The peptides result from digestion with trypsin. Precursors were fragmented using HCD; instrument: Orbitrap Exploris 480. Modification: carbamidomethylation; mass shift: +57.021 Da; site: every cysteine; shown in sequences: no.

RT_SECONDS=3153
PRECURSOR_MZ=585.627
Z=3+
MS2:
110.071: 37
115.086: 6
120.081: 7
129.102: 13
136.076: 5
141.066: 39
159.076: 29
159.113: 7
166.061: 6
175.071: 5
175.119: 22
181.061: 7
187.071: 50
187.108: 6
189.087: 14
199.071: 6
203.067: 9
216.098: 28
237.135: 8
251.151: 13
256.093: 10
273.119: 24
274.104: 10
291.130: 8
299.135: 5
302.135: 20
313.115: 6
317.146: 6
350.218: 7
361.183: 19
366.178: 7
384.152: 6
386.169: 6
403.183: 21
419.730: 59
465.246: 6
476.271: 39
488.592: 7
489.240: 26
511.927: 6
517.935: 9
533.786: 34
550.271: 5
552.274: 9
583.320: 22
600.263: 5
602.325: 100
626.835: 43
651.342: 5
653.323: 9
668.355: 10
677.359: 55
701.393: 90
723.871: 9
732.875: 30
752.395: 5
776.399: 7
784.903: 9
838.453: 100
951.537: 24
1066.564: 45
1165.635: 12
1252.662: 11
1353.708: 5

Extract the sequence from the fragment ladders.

In neutral form, the 3+ precursor at m/z 585.627 has a mass of 1753.859 Da.

y series from the C-terminal end, starting value H2O + H+ (19.018):
y1 175.119: +156.101 = R
y? 361.183: +186.064 = possibly W, or A + D, or E + G
y? 489.240: +128.057 = Q
y? 602.325: +113.085 = L/I
y? 701.393: +99.068 = V
y? 838.453: +137.060 = H
y? 951.537: +113.084 = L/I
y? 1066.564: +115.027 = D
y? 1165.635: +99.071 = V
y? 1252.662: +87.027 = S
y? 1353.708: +101.046 = T
MH+ - last y ion: 401.16 = residues not identified by this step

From a start of one proton (1.007), the b ions read from the N-terminal end:
b? 187.071: +186.064 = possibly W, or A + D, or E + G
b? 274.104: +87.033 = S

Between the cleavages of b 274.104 and y 1353.708, by the precursor mass: 128.06 = Q

Combined: {186.064}SQTSVDLHVLQ{186.064}R. These steps give only the mass of each gap. L is written for L/I.

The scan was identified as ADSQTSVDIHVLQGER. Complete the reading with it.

- AD: calculated 186.064, observed 186.064
- GE: calculated 186.064, observed 186.064
The whole peptide comes to 1753.859 Da, against 1753.859 measured.

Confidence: 99%
Fragment ions:
ion	m/z
imm. H	110.071
a2	159.076
int. SV-CO	159.113
int. DS-CO	175.071
y1	175.119
b2	187.071
int. SV	187.108
int. TS	189.087
int. DS	203.067
int. SQ	216.098
int. HV	237.135
int. IH	251.151
b3-H2O	256.093
b3	274.104
int. SQT-H2O	299.135
int. SVD	302.135
int. SQT	317.146
int. IHV	350.218
y3	361.183
int. DIH	366.178
b4-H2O	384.152
int. TSVD	403.183
y7++	419.730
int. VDIH	465.246
y8++	476.271
y4	489.240
y9++	533.786
y10++	583.320
y5	602.325
y11++	626.835
y12-H2O++	668.355
y12++	677.359
y6	701.393
y13-NH3++	732.875
y14-NH3++	776.399
y14++	784.903
y7	838.453
y8	951.537
y9	1066.564
y10	1165.635
y11	1252.662
y12	1353.708